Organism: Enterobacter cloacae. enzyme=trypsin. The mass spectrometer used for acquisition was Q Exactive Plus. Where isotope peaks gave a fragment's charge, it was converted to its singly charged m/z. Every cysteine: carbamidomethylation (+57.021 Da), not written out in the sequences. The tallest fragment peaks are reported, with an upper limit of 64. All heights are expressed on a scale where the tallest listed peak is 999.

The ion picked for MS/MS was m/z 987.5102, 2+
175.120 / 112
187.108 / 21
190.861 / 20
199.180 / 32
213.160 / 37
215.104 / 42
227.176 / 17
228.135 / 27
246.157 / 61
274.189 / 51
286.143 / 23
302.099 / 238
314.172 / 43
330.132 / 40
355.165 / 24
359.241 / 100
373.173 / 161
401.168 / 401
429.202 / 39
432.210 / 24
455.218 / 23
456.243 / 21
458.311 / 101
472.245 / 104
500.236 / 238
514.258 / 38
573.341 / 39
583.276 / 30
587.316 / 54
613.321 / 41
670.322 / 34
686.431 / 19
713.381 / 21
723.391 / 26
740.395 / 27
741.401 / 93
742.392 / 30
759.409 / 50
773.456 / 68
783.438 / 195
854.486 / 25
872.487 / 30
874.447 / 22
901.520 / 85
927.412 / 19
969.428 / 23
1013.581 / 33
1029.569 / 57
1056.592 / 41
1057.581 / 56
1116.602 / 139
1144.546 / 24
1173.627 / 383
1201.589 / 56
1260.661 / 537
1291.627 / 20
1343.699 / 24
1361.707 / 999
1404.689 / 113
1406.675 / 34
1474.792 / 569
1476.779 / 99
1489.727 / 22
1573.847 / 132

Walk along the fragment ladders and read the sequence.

The precursor ion at m/z 987.5102 carries charge 2+, so its neutral mass is 1973.006 Da.

y ions in order from the C-terminus, measured from water plus a proton (19.018):
y1 175.120: +156.102 = R
y2 246.157: +71.037 = A
y3 359.241: +113.084 = L/I
y4 458.311: +99.070 = V
y5 573.341: +115.030 = D
y7 773.456: +200.115 = a gap that may be L/I + S, or T + V (this step gives no order)
y8 901.520: +128.064 = Q
y9 1029.569: +128.049 = Q
y10 1116.602: +87.033 = S
y11 1173.627: +57.025 = G
y12 1260.661: +87.034 = S
y13 1361.707: +101.046 = T
y14 1474.792: +113.085 = L/I
y15 1573.847: +99.055 = V
Intact peptide (MH+) less the final y ion: 400.17 = a stretch that the mass alone does not identify

b-ion ladder, read starting at the N-terminus, from a single proton (1.007):
b 302.099: +301.092 = a gap that may be D + W (this step gives no order)
b 401.168: +99.069 = V
b 500.236: +99.068 = V
b 613.321: +113.085 = L/I

From these steps alone: <gap 301.092>VVLTSGSQQ<gap 200.115>DVLAR. L = Leu or Ile.

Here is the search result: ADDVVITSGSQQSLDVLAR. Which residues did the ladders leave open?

ADD weighs 301.091, for the gap of 301.092.
SL weighs 200.116, for the gap of 200.115.
The peptide's calculated mass is 1973.007 Da.

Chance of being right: 0.99
Assignments: 1361.707 y13, 1474.792 y14, 1260.661 y12, 401.168 b4, 1173.627 y11, 302.099 b3, 500.236 b5, 373.173 a4, 1116.602 y10, 1573.847 y15, 175.120 y1, 472.245 a5, 458.311 y4, 359.241 y3, 901.520 y8, 773.456 y7, 246.157 y2, 1029.569 y9, 587.316 y11(2+), 314.172 internal-DVV, 215.104 internal-DV, 613.321 b6, 330.132 internal-DDV, 573.341 y5, 429.202 internal-DDVV, 213.160 internal-VI, 1343.699 y13-H2O, 187.108 internal-DV-CO